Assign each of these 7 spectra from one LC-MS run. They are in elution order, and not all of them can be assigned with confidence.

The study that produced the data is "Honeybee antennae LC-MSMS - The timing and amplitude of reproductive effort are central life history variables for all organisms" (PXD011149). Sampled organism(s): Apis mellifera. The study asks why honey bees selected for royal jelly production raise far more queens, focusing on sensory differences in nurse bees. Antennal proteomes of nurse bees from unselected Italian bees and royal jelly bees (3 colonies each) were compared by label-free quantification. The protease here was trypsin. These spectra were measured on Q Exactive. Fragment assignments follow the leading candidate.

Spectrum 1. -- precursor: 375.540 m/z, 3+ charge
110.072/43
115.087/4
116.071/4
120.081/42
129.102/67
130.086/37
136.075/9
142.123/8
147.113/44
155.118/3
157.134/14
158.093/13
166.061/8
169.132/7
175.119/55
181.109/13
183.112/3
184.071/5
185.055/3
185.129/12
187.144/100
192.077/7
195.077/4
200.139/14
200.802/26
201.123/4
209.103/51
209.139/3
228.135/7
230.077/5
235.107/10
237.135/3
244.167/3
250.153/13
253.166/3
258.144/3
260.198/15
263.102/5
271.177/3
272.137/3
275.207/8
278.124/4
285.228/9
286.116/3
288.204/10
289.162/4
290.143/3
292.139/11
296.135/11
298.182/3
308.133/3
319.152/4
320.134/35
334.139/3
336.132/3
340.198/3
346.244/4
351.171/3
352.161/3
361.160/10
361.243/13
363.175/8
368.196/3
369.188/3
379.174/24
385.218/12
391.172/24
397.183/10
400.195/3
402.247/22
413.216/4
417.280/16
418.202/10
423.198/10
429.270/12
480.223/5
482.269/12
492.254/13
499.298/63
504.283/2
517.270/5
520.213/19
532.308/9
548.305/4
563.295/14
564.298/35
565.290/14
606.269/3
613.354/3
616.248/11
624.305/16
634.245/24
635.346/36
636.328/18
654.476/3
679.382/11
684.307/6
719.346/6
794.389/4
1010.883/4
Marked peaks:
- 175.119: y1 +R
- 288.204: y2 +L
- 402.247: y3 +N
- 499.298: y4 +P
- 250.153: y4(2+)
- 209.103: b2 +AH
- 296.135: b3 +S
- 397.183: b4 +T
- 624.305: b6 +IN
- 418.202: b8(2+) +PN
- 158.093: y1-NH3
- 271.177: y2-NH3
- 385.218: y3-NH3
- 482.269: y4-NH3
- 278.124: b3-H2O
- 379.174: b4-H2O
- 492.254: b5-H2O
- 181.109: a2
- 369.188: a4
- 110.072: H immonium
Peptide: AHSTINPNLR with an M+2 precursor (prob. 0.99)
Modifications: none | Intensity explained: 30% | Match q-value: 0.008 | From protein: Protein lethal(2)essential for life (724405, A0A7M7GIR4) | Position in protein: 18-27 | Measured neutral mass: 1123.598 Da (M+2 peak)

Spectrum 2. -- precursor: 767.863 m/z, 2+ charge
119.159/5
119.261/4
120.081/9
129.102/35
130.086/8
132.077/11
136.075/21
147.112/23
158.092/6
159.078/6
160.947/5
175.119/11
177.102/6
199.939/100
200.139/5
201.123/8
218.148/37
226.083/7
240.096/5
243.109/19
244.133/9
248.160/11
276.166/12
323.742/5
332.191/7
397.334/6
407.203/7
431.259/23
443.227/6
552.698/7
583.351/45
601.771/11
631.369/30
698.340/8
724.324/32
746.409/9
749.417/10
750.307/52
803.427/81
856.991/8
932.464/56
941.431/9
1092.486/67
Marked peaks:
- 147.112: y1 +K
- 218.148: y2 +A
- 431.259: y4 +NV
- 631.369: y6 +SL
- 746.409: y7 +D
- 803.427: y8 +G
- 932.464: y9 +E
- 1092.486: y10 +C[Carbamidomethyl]
- 201.123: b2 +IS
- 443.227: b4 +NQ
- 129.102: y1-H2O
- 130.086: y1-NH3
- 200.139: y2-H2O
- 601.771: y11-H2O(2+)
- 243.109: NQ internal
Peptide: ISNQC[Carbamidomethyl]EGDSLNVAK (prob. 0.99)
Modifications: carbamidomethylation on C5 | Intensity explained: 50% | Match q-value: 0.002 | From protein: Vitellogenin (Vg, Q868N5) | Position in protein: 1630-1643 | Measured neutral mass: 1533.711 Da | Specificity: one end was not made by the enzyme

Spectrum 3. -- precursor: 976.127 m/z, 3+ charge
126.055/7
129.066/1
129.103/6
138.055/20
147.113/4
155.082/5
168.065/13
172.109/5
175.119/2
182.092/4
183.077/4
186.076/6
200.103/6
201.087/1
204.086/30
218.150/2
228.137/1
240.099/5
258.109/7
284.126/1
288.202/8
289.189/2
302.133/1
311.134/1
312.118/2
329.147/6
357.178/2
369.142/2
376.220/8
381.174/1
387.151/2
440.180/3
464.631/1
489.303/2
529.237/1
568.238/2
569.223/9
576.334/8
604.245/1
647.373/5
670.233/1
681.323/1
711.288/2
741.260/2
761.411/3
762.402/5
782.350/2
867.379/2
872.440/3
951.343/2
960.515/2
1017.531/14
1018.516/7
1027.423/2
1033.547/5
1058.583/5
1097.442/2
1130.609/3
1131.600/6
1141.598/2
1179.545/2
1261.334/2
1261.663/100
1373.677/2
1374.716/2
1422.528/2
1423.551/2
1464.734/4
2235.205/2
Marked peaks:
- 147.113: y1 +K
- 218.150: y2 +A
- 289.189: y3 +A
- 376.220: y4 +S
- 489.303: y5 +I
- 576.334: y6 +S
- 647.373: y7 +A
- 761.411: y8 +N
- 960.515: y10 +AQ
- 1017.531: y11 +G
- 1130.609: y12 +L
- 872.440: y17(2+)
- 200.103: b2 +QA
- 329.147: b3 +E
- 129.103: y1-H2O
- 182.092: b2-H2O
- 183.077: b2-NH3
- 311.134: b3-H2O
- 312.118: b3-NH3
- 440.180: b4-NH3
- 568.238: b5-H2O
- 569.223: b5-NH3
- 681.323: b6-H2O
- 867.379: b8-H2O
- 1027.423: b9-H2O
- 711.288: b12-H2O(2+)
- 172.109: a2
- 357.178: LNE internal
- 369.142: EQE-H2O internal
- 387.151: EQE internal
Peptide: QAEQELADC[Carbamidomethyl]HEQLNELGAQNASISAAK with an M+1 precursor (prob. 0.80); alternatively QAEQELADC[Carbamidomethyl]HEQ[Deamidated]LNELGAQNASISAAK (prob. 0.10); alternatively QAEQELADC[Carbamidomethyl]HEQLN[Deamidated]ELGAQNASISAAK (prob. 0.05)
Deamidation and a 13C precursor both add about 1 Da.
From protein: Myosin heavy chain, muscle isoform X13 (LOC409843, A0A7M7IMM0) | Position in protein: 1705-1731 | Measured neutral mass: 2925.359 Da (M+1 peak)

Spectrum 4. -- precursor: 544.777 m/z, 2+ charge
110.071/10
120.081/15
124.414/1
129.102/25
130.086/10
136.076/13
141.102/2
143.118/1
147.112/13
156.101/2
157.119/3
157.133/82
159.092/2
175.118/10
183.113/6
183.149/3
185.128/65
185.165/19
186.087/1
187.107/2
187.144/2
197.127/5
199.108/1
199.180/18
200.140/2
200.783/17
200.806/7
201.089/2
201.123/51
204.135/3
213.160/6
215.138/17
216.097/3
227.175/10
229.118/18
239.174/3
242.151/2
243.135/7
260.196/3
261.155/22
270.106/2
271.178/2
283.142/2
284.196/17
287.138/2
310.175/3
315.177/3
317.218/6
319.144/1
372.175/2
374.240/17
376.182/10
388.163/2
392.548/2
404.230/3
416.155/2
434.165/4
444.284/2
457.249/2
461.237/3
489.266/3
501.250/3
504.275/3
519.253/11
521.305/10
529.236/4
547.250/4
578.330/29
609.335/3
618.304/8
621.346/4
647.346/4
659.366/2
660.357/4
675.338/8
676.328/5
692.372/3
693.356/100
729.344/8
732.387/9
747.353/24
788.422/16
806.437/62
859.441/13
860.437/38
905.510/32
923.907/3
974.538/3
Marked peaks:
- 147.112: y1 +K
- 204.135: y2 +G
- 261.155: y3 +G
- 376.182: y4 +N[Deamidated]
- 489.266: y5 +I
- 618.304: y6 +E
- 747.353: y7 +E
- 860.437: y8 +I
- 229.118: b2 +DL
- 129.102: y1-H2O
- 130.086: y1-NH3
- 187.107: y2-NH3
- 729.344: y7-H2O
- 201.123: a2
- 372.175: IEE internal
Peptide: DLIEEIN[Deamidated]GGK (prob. 0.99)
Modifications: deamidation on N7 | Intensity explained: 24% | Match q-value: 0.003 | From protein: Large ribosomal subunit protein uL11 (550715, A0A7M7H5N4) | Position in protein: 150-159 | Measured neutral mass: 1087.539 Da

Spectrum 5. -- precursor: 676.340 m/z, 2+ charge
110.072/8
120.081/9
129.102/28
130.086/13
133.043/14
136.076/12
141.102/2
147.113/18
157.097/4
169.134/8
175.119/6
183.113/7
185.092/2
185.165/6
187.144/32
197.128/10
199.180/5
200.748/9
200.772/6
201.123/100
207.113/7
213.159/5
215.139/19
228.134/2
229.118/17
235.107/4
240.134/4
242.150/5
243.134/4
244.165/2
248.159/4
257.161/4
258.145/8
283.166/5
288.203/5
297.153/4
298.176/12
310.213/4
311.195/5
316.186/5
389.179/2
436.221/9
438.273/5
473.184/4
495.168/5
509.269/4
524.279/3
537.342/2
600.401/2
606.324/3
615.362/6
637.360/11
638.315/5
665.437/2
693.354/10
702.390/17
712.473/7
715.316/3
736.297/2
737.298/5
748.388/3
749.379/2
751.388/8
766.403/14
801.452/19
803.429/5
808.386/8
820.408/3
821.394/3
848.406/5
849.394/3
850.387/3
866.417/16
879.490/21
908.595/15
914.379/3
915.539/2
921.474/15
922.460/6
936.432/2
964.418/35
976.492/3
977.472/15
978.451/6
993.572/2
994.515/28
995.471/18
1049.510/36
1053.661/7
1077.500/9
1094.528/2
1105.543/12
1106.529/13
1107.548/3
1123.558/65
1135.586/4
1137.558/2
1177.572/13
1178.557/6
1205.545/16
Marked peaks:
- 147.113: y1 +K
- 766.403: y6
- 879.490: y7 +L
- 994.515: y8 +D
- 1123.558: y9 +E
- 229.118: b2 +DI
- 473.184: b4 +ED
- 737.298: b6 +LE[Cation:Na]
- 850.387: b7 +L
- 964.418: b8 +N
- 1077.500: b9 +L
- 1205.545: b10 +Q
- 129.102: y1-H2O
- 130.086: y1-NH3
- 257.161: y2-H2O
- 258.145: y2-NH3
- 748.388: y6-H2O
- 749.379: y6-NH3
- 976.492: y8-H2O
- 1105.543: y9-H2O
- 1106.529: y9-NH3
- 201.123: a2
- 936.432: a8
- 1049.510: a9
- 1177.572: a10
Peptide: DIEDLELNLQK plus a sodium ion in place of a proton (+21.982 Da), site not determined (prob. 0.90)
From protein: Myosin heavy chain, muscle isoform X13 (LOC409843, A0A7M7IMM0) | Position in protein: 957-967 | Measured neutral mass: 1350.665 Da

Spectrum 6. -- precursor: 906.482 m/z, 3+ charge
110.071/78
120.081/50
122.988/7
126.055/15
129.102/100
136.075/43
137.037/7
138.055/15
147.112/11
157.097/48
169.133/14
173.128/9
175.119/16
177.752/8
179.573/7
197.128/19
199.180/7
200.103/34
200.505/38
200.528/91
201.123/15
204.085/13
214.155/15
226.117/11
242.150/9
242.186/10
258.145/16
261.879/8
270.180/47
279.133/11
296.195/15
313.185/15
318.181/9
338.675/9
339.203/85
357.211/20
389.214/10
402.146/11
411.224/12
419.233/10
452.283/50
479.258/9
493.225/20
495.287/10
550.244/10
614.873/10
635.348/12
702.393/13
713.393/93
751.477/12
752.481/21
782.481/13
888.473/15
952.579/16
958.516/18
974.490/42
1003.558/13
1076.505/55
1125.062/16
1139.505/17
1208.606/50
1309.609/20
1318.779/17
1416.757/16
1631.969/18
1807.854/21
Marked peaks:
- 147.112: y1 +K
- 389.214: y3 +NQ
- 713.393: y6 +PNL
- 1807.854: y15
- 157.097: b1 +[Carbamyl]-I
- 270.180: b2 +L
- 357.211: b3 +S
- 782.481: b7
- 258.145: y2-NH3
- 339.203: b3-H2O
- 452.283: b4-H2O
- 129.102: a1
- 242.186: a2
- 313.185: IAQ internal
- 110.071: H immonium
Peptide: [Carbamyl]-ILSIAQIKPVMNQVEC[Carbamidomethyl]HPNLNQK (prob. 0.40); alternatively another sequence or form (prob. 0.60)
Measured neutral mass: 2716.424 Da

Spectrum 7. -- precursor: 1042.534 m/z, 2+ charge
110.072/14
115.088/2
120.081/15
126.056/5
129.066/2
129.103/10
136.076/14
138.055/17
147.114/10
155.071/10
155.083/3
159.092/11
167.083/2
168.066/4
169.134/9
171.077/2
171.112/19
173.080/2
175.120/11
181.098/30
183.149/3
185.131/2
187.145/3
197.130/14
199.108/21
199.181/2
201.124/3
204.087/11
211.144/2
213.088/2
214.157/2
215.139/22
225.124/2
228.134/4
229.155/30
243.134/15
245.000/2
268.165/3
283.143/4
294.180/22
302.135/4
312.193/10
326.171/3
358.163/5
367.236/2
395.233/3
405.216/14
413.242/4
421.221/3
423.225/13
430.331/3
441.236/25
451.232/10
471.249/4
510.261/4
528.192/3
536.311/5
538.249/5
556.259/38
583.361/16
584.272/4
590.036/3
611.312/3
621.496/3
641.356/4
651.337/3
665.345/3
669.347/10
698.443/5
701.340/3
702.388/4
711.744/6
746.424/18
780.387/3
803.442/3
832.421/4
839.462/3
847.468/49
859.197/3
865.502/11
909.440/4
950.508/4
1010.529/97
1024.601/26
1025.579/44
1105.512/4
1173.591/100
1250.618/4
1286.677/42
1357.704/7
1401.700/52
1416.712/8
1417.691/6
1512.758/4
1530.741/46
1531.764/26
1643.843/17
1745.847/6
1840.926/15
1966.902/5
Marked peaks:
- 229.155: y2 +PL
- 583.361: y5 +RPT
- 746.424: y6 +Y
- 847.468: y7 +T
- 1010.529: y8 +Y
- 1173.591: y9 +Y
- 1286.677: y10 +L
- 1401.700: y11 +D
- 1530.741: y12 +E
- 1643.843: y13 +L
- 243.134: b2 +EL
- 441.236: b4 +PT
- 211.144: y2-H2O
- 1512.758: y12-H2O
- 225.124: b2-H2O
- 423.225: b4-H2O
- 536.311: b5-H2O
- 665.345: b6-H2O
- 780.387: b7-H2O
- 215.139: a2
- 312.193: a3
- 413.242: a4
- 171.112: PT-CO internal
- 181.098: PT-H2O internal
- 199.108: PT internal
- 358.163: LED internal
- 421.221: TYR internal
- 556.259: PTLED internal
- 669.347: PTLEDL internal
- 136.076: Y immonium
Peptide: ELPTLEDLYYTYRPTPL (prob. 0.99)
Modifications: none | Intensity explained: 60% | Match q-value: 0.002 | From protein: Apolipophorins (LOC408961, A0A7M7SQ18) | Position in protein: 2791-2807 | Measured neutral mass: 2083.053 Da | Specificity: one end was not made by the enzyme